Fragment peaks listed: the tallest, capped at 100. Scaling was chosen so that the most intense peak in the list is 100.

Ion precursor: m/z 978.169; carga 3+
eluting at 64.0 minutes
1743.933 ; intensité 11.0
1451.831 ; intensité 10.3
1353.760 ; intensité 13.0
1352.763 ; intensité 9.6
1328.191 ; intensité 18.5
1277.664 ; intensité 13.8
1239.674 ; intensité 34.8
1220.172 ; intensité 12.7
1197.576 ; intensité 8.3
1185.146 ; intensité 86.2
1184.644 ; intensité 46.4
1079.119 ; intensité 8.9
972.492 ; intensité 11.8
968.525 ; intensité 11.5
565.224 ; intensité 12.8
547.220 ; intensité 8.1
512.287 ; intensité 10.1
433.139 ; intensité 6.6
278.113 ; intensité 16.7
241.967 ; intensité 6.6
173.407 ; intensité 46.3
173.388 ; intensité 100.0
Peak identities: 512.287 y4, 968.525 y8, 1239.674 y11, 1352.763 y12, 1451.831 y13, 1743.933 y15, 1184.644 y21(2+), 1220.172 y22(2+), 1277.664 y23(2+), 1328.191 y24(2+), 278.113 b2, 565.224 b5, 547.220 b5-H2O, 972.492 p-NH3(3+), 1185.146 y21(2+) iso1, 1353.760 y12 iso1
Possible sequences:
1. YNTDAPDSVLLYEVLGTLEDVLHLSR, 0.90
PTMs: none | Formula: C131H206N32O44 | Theoretical neutral mass: 2931.4866 Da | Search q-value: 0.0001 | Protein's organism: Ferrimicrobium acidiphilum | Observed mass: 2931.485 Da

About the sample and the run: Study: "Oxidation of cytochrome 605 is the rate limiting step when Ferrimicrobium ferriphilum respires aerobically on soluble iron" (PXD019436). Source species: Ferrimicrobium acidiphilum DSM 19497. The sample: run type: fraction series; strain: DSM 19497; material: cells; fraction: basic reverse phase fraction 04. The proteins underwent trypsin digestion. Instrument: Orbitrap Fusion; fragmentation: HCD.